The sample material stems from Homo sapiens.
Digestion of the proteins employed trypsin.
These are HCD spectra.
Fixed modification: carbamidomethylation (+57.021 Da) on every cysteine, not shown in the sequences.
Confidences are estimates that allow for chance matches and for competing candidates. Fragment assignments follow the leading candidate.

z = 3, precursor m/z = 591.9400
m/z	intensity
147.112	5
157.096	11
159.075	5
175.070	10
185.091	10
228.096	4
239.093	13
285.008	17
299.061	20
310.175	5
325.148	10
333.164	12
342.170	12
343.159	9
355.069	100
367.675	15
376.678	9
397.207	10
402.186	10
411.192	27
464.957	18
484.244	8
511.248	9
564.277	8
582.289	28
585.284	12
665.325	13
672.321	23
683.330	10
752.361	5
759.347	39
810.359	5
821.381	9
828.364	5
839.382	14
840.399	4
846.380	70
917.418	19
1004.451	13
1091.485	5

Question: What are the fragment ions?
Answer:
* 147.112 = y1
* 310.175 = y2
* 397.207 = y3
* 484.244 = y4
* 585.284 = y5
* 672.321 = y6
* 759.347 = y7
* 846.380 = y8
* 917.418 = y9
* 1004.451 = y10
* 1091.485 = y11
* 185.091 = b2
* 343.159 = b4
* 511.248 = b6
* 582.289 = b7
* 683.330 = b8
* 828.364 = y8-H2O
* 325.148 = b4-H2O
* 564.277 = b7-H2O
* 665.325 = b8-H2O
* 752.361 = b9-H2O
* 839.382 = b10-H2O
* 157.096 = a2
* 159.075 = SA internal
* 175.070 = SS internal

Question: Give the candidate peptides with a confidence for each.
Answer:
1) SPSAPAATSSASSSTSSYK	high, 99%

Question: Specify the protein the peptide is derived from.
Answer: Leucine-rich repeat-containing protein 41 (LRRC41, Q15345), residues 357 to 375.

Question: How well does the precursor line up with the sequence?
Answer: That is an error of -4.7 ppm, since the calculated m/z is 591.9428.

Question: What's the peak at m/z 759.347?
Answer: The ion y7 accounts for m/z 759.347: the last 7 residues (SSTSSYK), charge 1+.

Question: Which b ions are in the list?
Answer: b2, b4, b6, b7 and b8.